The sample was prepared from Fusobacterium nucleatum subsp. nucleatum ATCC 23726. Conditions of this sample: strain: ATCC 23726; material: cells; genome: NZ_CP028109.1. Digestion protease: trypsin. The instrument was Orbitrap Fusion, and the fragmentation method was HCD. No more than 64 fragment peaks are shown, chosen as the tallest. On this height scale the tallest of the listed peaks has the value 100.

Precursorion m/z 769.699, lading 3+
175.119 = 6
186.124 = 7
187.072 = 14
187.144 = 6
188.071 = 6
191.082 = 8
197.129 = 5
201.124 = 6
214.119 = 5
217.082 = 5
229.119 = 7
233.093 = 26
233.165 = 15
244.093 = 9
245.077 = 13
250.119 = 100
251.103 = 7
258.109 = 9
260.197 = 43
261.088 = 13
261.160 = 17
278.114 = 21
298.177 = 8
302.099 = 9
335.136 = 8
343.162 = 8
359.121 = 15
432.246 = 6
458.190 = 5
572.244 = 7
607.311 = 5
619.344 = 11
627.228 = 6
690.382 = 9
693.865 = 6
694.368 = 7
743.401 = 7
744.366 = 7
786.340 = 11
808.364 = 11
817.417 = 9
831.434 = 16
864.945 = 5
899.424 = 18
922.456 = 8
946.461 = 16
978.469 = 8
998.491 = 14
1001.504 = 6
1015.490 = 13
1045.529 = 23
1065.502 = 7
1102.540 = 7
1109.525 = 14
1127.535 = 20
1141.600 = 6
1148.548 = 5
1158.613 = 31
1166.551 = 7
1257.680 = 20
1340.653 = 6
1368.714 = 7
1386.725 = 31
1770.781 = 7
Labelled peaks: 260.197 -> y2 +IK, 432.246 -> y4 +GD, 831.434 -> y7 +REN, 946.461 -> y8 +D, 1045.529 -> y9 +V, 1158.613 -> y10 +I, 1257.680 -> y11 +V, 1386.725 -> y12 +E, 693.865 -> y12(2+), 743.401 -> y13(2+) +V, 864.945 -> y15(2+) +EN, 922.456 -> y16(2+) +D, 1015.490 -> y18(2+) +GE, 278.114 -> b2 +NY, 335.136 -> b3 +G, 1368.714 -> y12-H2O, 978.469 -> y17-NH3(2+), 261.088 -> b2-NH3, 808.364 -> b14-NH3(2+), 250.119 -> a2, 186.124 -> int. NV-CO, 187.072 -> int. GE, 201.124 -> int. VE-CO, 214.119 -> int. NV, 217.082 -> int. ED-CO, 229.119 -> int. VE, 244.093 -> int. EN, 245.077 -> int. ED, 302.099 -> int. GED, 343.162 -> int. ENV, 359.121 -> int. DEN, 458.190 -> int. DENV, 694.368 -> y12(2+) 13C
Putative IDs:
1) NYGEDENVEVIVDRENGDIK: confident
Formula: C96H151N27O39
Calculated monoisotopic mass: 2306.0662 Da
Cleavages seen: 13 of 19
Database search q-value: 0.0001
From protein: Transcription termination/antitermination protein NusA (nusA, D5RDJ3)
Position in protein: 42-61
Taxon: Fusobacterium nucleatum
Measured neutral mass: 2306.075 Da
Order not shown by the fragments: N1-Y2, E6-N7, R14-N16, G17-D18, I19-K20